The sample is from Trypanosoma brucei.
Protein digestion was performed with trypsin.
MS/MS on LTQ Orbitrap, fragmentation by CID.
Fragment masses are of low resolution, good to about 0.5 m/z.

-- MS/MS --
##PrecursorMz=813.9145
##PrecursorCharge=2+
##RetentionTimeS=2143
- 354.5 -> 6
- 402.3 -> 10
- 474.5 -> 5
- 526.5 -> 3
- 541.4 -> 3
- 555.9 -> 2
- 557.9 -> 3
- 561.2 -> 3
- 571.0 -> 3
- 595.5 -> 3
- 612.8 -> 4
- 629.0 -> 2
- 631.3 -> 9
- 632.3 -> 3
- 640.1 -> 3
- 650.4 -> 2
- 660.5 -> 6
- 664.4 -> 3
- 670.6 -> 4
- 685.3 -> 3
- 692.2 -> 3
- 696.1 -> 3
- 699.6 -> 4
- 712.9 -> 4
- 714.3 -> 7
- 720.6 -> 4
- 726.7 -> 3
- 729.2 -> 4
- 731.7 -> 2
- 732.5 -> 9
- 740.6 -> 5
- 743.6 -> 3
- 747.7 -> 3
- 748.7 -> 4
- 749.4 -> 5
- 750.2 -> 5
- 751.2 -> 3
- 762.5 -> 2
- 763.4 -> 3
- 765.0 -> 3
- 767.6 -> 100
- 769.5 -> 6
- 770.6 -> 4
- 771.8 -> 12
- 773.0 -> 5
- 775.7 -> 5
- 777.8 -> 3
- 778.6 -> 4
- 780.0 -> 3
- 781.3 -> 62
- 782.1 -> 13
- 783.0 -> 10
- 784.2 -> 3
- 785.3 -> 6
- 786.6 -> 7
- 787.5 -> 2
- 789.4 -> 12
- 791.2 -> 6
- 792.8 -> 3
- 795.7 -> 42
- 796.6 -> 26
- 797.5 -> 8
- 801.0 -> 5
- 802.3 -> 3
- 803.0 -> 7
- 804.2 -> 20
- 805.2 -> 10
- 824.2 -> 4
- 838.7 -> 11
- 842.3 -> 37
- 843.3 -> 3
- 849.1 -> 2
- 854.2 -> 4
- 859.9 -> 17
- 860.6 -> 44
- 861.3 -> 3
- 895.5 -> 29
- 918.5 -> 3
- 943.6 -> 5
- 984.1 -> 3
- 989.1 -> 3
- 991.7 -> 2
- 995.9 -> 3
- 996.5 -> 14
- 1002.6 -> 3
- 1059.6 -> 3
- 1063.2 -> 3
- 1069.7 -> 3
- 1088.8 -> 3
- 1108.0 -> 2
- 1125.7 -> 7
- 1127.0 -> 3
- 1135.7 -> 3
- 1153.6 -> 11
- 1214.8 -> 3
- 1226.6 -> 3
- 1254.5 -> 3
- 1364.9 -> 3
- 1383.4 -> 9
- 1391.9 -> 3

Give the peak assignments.
767.6  y7
838.7  y8 +A
895.5  y9 +G
996.5  y10 +T
631.3  b6
732.5  b7 +T
789.4  b8 +G
860.6  b9 +A
1153.6  b12 +PPV
1254.5  b13 +T
749.4  y7-H2O
714.3  b7-H2O
842.3  b9-H2O
632.3  b6+i
843.3  b9-H2O+i

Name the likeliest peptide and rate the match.
  ALDTTETGAPPVTEPK [0.99]

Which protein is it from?
Clathrin coat assembly protein, putative (Tb11.02.2410, Q385T8), residues 349 to 364.

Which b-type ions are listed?
b6, b7, b8, b9, b12 and b13.

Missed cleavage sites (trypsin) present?
Zero.

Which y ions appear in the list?
y7, y8, y9 and y10.